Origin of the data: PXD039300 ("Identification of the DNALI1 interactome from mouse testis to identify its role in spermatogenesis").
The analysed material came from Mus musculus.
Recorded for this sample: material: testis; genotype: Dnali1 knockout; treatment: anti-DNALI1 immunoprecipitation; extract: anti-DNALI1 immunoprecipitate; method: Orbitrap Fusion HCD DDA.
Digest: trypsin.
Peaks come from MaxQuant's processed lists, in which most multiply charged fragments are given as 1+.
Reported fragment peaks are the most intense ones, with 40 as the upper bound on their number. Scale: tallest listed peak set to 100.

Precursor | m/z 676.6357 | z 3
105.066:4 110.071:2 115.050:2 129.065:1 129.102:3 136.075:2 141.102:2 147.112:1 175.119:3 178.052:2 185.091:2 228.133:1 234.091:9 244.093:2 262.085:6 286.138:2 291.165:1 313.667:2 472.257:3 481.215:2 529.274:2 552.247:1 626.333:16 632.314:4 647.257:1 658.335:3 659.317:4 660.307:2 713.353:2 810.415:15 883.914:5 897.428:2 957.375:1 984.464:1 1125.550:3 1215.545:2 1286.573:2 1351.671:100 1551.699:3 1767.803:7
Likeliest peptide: SC(+71.04)SQAGHAGSSSSPSPGPPMK (0.75); else another sequence or form (0.25)
Observed mass: 2026.885 Da
Ion assignments: 626.333 is y6, 810.415 is y8, 234.091 is a2, 262.085 is b2, 883.914 is y19++, 472.257 is y4, 129.102 is y1-H2O, 1551.699 is y17, 713.353 is y7, 1286.573 is y14, 529.274 is y5, 313.667 is y6++, 1215.545 is y13, 110.071 is imm. H, 897.428 is y9, 147.112 is y1, 984.464 is y10, 957.375 is b10